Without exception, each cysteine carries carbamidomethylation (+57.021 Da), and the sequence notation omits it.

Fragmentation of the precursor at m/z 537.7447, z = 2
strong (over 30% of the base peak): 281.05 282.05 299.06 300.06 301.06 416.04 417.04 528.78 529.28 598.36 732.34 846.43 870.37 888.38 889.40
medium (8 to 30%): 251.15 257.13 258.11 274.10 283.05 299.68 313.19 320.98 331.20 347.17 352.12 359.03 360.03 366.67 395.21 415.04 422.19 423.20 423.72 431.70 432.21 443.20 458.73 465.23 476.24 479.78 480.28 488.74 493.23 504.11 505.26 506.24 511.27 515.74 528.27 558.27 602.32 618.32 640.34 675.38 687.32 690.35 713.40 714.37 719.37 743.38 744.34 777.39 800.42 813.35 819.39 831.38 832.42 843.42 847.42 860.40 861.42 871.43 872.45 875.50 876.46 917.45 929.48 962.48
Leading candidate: GVTHYEGSGPA
Certainty: 0.99
Modifications: none; Calculated mass: 1073.4778 Da; Precursor error: -2.7 ppm; Explained intensity: 18%; Backbone bonds with an ion: 7 of 10; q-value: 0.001; From protein: diguanylate cyclase (BHS09_18275, A0AAE6KT21); Species: Myxococcus xanthus; Observed mass: 1073.475 Da; Order not fixed by the main ion series: G1-H4
Identified fragments:
888.38 → b9
870.37 → b9-18
831.38 → b8
395.21 → b4
558.27 → b5
687.32 → b6
860.40 → a9
813.35 → b8-18
744.34 → b7
493.23 → b10(2+)

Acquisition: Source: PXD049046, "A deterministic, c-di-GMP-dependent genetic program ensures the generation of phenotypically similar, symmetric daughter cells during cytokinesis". The sample under study is from Myxococcus xanthus. Experimental condition: material: cells; treatment: biotin 100 µM and cephalexin 35 µg/ml; time: 4 h; medium: 1% CTT liquid medium; extract: streptavidin enrichment of biotinylated proteins, on-bead tryptic digest. Proteolysis was carried out with trypsin. MS/MS on Orbitrap Exploris 480, fragmentation by HCD.